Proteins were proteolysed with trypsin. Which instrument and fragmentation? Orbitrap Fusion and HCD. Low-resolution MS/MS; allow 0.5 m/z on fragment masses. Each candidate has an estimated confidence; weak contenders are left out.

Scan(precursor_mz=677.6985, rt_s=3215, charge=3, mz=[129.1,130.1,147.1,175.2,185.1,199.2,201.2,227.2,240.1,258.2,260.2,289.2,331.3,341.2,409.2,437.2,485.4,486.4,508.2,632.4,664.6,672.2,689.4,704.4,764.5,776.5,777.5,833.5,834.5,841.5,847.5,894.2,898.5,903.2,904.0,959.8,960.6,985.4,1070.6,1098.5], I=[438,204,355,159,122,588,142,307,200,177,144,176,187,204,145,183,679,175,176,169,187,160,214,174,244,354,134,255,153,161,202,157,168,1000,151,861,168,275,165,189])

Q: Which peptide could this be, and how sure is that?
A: ILETRLDNDKEMLEALK [0.99]

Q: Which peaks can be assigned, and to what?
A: 129.1: y1-H2O | 147.1: y1 | 199.2: a2 | 227.2: b2 | 260.2: y2 | 331.3: y3 | 664.6: b11 2+ | 704.4: y6 | 833.5: y7 | 834.5: y7 iso1 | 841.5: b7 | 894.2: y15-H2O 2+ | 903.2: y15 2+ | 959.8: y16 2+ | 1070.6: b9

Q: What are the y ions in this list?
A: y1, y2, y3, y6, y7, y15 and y16.

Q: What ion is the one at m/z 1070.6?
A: The peak at m/z 1070.6 is assigned to b9, which represents the first 9 residues (ILETRLDND), charge 1+.

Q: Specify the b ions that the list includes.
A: b2, b7, b9 and b11.

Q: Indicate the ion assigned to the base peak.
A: At m/z 903.2 the ion is y15 2+, which denotes the last 15 residues (ETRLDNDKEMLEALK), charge 2+.